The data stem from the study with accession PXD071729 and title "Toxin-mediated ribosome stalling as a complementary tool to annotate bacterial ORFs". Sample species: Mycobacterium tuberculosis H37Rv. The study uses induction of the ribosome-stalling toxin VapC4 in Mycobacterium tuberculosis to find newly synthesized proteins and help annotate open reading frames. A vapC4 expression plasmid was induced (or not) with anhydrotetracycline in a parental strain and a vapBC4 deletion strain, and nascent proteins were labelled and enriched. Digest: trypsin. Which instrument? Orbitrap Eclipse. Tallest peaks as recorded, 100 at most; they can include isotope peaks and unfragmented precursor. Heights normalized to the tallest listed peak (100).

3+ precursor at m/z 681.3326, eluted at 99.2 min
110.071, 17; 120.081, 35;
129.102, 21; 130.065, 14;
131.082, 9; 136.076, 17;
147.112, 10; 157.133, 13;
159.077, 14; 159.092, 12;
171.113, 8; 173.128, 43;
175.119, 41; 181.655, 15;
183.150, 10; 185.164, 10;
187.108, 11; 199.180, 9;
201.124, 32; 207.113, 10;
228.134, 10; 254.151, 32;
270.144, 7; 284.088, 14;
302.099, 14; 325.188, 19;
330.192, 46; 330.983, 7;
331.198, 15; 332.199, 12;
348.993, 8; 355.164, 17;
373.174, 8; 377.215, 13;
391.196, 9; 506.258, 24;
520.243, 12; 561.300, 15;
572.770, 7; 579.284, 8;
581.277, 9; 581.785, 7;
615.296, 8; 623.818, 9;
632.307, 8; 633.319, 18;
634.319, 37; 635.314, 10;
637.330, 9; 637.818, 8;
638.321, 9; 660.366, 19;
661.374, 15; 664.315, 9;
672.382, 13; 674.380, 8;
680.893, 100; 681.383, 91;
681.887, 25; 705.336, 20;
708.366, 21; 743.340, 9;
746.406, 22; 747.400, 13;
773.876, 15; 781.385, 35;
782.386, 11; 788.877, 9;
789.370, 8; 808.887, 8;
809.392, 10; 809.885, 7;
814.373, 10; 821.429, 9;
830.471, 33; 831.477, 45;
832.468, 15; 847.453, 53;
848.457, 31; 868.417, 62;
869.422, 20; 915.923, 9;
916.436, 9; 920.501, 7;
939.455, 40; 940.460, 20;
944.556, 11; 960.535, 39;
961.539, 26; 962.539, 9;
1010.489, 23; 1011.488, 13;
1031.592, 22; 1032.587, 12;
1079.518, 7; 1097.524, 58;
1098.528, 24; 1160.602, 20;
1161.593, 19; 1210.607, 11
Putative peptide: ASLATDSWLSAASFQETTR
ID confidence: very high
PTMs: none
Elemental formula: C88H136N24O32
Calculated monoisotopic mass: 2040.9752 Da
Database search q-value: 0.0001
Protein match: DNA-directed RNA polymerase subunit beta' (rpoC, P9WGY7)
Residues whose order the peaks leave open: A1-S2, L3-W8
Interpreted peaks:
immonium F: 120.08
a2: 131.08
b2: 159.08
immonium W: 159.09
y1: 175.12
b3-18: 254.15
b4-18: 325.19
y3: 377.22
y6(2+): 391.20
y4: 506.26
y5: 634.32
y6: 781.39
y6 M+1: 782.39
b8-18: 814.37
y7: 868.42
y7 M+1: 869.42
y8: 939.46
y8 M+1: 940.46
y9: 1010.49
y9 M+1: 1011.49
y10-18: 1079.52
y10: 1097.52
y10 M+1: 1098.53
y11: 1210.61